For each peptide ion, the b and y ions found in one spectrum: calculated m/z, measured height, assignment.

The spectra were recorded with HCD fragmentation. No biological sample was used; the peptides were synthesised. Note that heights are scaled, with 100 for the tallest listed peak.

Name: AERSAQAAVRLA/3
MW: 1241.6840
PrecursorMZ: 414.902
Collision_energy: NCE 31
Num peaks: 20
201.087 7 b2
203.139 3 y2
258.132 7 b5++
265.176 5 y5++
322.162 11 b6++
357.188 6 b3
357.680 5 b7++
359.240 28 y3
444.220 15 b4
458.309 82 y4
515.257 47 b5
520.783 3 b10++
521.809 14 y10++
529.346 100 y5
586.331 14 y11++
600.383 93 y6
643.316 39 b6
714.353 15 b7
728.441 5 y7
785.390 3 b8

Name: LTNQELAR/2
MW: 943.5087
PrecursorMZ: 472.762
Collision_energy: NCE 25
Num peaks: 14
175.119 8 y1
215.139 37 b2
246.156 10 y2
308.674 2 y5++
329.182 2 b3
359.240 14 y3
365.696 22 y6++
416.220 21 y7++
457.241 3 b4
488.283 26 y4
586.283 2 b5
616.341 25 y5
730.384 100 y6
831.432 41 y7

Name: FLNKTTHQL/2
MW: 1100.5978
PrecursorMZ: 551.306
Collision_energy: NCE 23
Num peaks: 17
260.160 24 y2
261.160 24 b2
375.203 9 b3
397.219 8 y3
421.230 35 y7++
421.730 15 b7++
477.772 17 y8++
485.759 100 b8++
498.267 8 y4
503.298 7 b4
599.315 24 y5
604.345 2 b5
705.393 5 b6
727.410 12 y6
841.453 60 y7
842.452 61 b7
954.537 4 y8

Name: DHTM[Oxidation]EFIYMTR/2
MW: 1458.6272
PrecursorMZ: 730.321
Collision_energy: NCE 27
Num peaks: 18
175.119 9 y1
253.093 100 b2
276.167 5 y2
354.141 23 b3
407.207 11 y3
501.176 6 b4
570.270 19 y4
630.219 8 b5
672.807 26 y10++
683.354 11 y5
777.287 4 b6
830.423 16 y6
890.371 8 b7
959.466 18 y7
1053.435 6 b8
1106.501 25 y8
1184.475 3 b9
1207.549 44 y9

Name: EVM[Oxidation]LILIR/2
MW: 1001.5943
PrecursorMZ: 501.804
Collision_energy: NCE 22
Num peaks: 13
175.119 18 y1
229.118 9 b2
288.203 23 y2
376.154 7 b3
387.749 31 y6++
401.287 100 y3
437.283 4 y7++
489.238 4 b4
514.371 44 y4
602.322 3 b5
627.455 37 y5
715.406 2 b6
774.491 26 y6

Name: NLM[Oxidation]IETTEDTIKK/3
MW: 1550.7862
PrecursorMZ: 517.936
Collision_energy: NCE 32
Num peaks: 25
147.113 44 y1
228.134 50 b2
245.173 11 y4++
275.208 63 y2
302.687 9 y5++
367.208 7 y6++
375.170 57 b3
388.292 18 y3
417.732 13 y7++
468.256 30 y8++
488.254 15 b4
489.340 48 y4
532.777 28 y9++
589.319 63 y10++
604.366 78 y5
617.296 13 b5
662.837 77 y11++
703.348 2 b12++
718.344 4 b6
719.379 11 y12++
733.409 62 y6
834.457 61 y7
935.504 100 y8
1064.547 91 y9
1177.631 18 y10

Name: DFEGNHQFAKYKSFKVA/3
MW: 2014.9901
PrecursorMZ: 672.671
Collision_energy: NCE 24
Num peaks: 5
189.123 100 y2
263.103 100 b2
812.933 67 y14++
877.455 67 y15++
914.444 33 b15++

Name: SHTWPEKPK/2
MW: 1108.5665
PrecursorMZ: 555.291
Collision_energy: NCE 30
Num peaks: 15
147.113 15 y1
225.098 100 b2
244.166 36 y2
251.155 63 y4++
326.146 31 b3
372.261 10 y3
482.238 3 b8++
501.303 1 y4
511.775 9 y8++
512.225 10 b4
598.356 40 y5
738.321 3 b6
784.435 35 y6
866.416 5 b7
885.483 48 y7